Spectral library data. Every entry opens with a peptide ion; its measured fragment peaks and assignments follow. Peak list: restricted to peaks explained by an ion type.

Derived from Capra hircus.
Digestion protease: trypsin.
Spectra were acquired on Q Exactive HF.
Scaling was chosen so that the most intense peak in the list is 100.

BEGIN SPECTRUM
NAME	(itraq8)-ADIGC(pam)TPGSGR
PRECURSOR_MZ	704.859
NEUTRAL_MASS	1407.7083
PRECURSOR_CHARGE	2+
                MZ  RelativeIntensity         Annotation
           112.087                 10          imm(R-17)
           155.081                  8        PG internal
           158.092                 11              y1-17
           175.119                 22                 y1
           215.114                  6              y2-17
           232.140                  6                 y2
           242.114                 11       PGS internal
           299.135                  8      PGSG internal
           302.148                  4              y3-17
           348.251                  6                 a1
           376.246                 41                 b1
           456.220                 45              y5-17
           473.247                 57                 y5
           491.272                 84                 b2
           557.267                  5              y6-17
           574.294                 10                 y6
           576.369                  4                 a3
           604.356                  9                 b3
           661.379                 11                 b4
           748.338                 11                 y7
           805.362                 38                 y8
           807.427                  9                 a5
           835.425                 13                 b5
           900.424                  5              y9-18
           908.481                  4                 a6
           918.447                100                 y9
           936.463                  4                 b6
          1016.433                  6             y10-17
          1033.475                 39                y10
END SPECTRUM
Confidence: very likely, 90%

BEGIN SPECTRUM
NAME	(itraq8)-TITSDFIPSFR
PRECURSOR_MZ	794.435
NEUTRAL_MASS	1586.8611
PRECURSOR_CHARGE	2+
                MZ  RelativeIntensity         Annotation
           112.087                  6          imm(R-17)
           157.098                  6     PS-28 internal
           158.093                  8              y1-17
           175.119                 58                 y1
           185.092                 13        PS internal
           235.109                  8        SF internal
           286.105                  4    TSD-18 internal
           304.115                 16       TSD internal
           305.160                 13              y2-17
           322.185                  8                 y2
           392.192                  7              y3-17
           406.258                 32                 b1
           451.180                  9      TSDF internal
           489.246                 61              y4-17
           506.273                 64                 y4
           519.340                  9                 b2
           619.356                 15                 y5
           620.384                  4                 b3
           766.424                100                 y6
           804.440                  6              b5-18
           822.447                 36                 b5
           881.452                 13                 y7
           941.527                  6                 a6
           968.491                 20                 y8
           969.522                 20                 b6
          1051.501                  5              y9-18
          1069.531                 40                 y9
          1082.592                  5                 b7
          1182.618                 33                y10
END SPECTRUM
Confidence: near certain, 99%